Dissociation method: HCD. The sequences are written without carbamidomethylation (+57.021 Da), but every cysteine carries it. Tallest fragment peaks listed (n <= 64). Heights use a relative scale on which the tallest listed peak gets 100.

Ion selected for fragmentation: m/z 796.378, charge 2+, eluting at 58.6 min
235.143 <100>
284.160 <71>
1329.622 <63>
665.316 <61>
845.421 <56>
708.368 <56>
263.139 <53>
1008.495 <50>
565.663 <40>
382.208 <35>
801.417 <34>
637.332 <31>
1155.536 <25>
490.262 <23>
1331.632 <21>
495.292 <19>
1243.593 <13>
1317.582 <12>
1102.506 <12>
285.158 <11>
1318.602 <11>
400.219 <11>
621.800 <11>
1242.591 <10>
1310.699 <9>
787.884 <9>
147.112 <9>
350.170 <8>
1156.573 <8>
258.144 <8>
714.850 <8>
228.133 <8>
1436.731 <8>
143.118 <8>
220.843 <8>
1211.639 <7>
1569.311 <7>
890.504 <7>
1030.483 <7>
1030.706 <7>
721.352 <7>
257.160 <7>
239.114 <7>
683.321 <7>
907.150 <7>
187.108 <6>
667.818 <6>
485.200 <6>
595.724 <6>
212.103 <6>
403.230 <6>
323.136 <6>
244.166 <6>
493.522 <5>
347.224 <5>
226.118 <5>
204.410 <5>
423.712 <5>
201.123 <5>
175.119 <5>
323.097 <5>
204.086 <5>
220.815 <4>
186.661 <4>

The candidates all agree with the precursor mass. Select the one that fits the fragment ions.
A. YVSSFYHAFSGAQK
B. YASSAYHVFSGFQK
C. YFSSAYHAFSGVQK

Answer: A

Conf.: almost certain, 99%
Annotated peaks: {"235.143": "a2", "1329.622": "y12", "665.316": "y12 2+", "845.421": "y8", "708.368": "y7", "263.139": "b2", "1008.495": "y9", "637.332": "y6", "490.262": "y5", "1243.593": "y11 isotope", "1317.582": "b12", "1102.506": "b9", "621.800": "y11 2+", "1242.591": "y11", "147.112": "y1", "350.170": "b3", "258.144": "y2-NH3", "714.850": "y13 2+", "257.160": "y2-H2O", "187.108": "int(VS)", "485.200": "int(SSFY)", "403.230": "y4"}